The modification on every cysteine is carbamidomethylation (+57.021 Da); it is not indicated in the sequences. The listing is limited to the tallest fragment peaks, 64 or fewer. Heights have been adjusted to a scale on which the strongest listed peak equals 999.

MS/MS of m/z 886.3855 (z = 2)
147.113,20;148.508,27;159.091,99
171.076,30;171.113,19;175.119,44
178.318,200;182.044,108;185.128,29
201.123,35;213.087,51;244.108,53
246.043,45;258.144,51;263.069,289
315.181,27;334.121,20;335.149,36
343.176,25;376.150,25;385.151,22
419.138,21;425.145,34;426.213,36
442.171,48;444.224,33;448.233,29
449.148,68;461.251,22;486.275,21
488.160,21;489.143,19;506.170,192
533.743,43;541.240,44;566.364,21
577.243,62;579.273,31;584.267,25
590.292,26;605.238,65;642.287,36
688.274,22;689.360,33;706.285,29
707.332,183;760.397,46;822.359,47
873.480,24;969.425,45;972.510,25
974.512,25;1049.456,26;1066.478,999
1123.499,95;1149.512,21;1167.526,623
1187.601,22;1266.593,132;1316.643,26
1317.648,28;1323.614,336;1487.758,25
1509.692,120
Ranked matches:
#1 DM[Oxidation]WGVTPFDQMLCR, 99%
PTMs: oxidation on M2
Calculated monoisotopic mass: 1770.7528 Da
Precursor mass error: +2.1 ppm
Explained intensity: 78%
Backbone bonds with an ion: 12 of 13
Observed mass: 1770.756 Da
Fragment ions: 175.119 -> y1+, 335.149 -> y2+, 448.233 -> y3+, 579.273 -> y4+, 707.332 -> y5+, 822.359 -> y6+, 969.425 -> y7+, 1066.478 -> y8+, 533.743 -> y8++, 1167.526 -> y9+, 584.267 -> y9++, 1266.593 -> y10+, 1323.614 -> y11+, 1509.692 -> y12+, 263.069 -> b2+, 449.148 -> b3+, 506.170 -> b4+, 605.238 -> b5+, 706.285 -> b6+, 1049.456 -> y8-NH3+, 1149.512 -> y9-H2O+, 385.151 -> b3-CH4SO+, 442.171 -> b4-CH4SO+, 488.160 -> b4-H2O+, 541.240 -> b5-CH4SO+, 642.287 -> b6-CH4SO+, 688.274 -> b6-H2O+, 577.243 -> a5+, 201.123 -> internal-VT, 244.108 -> internal-WG, 258.144 -> internal-GVT, 334.121 -> internal-M[Oxidation]W, 343.176 -> internal-WGV, 444.224 -> internal-WGVT, 159.091 -> W immonium

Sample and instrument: Sample conditions: organism: Homo sapiens; method: Orbitrap Fusion Lumos, trypsin digest, EThcD. enzyme=trypsin. Fragment ions were generated by HCD.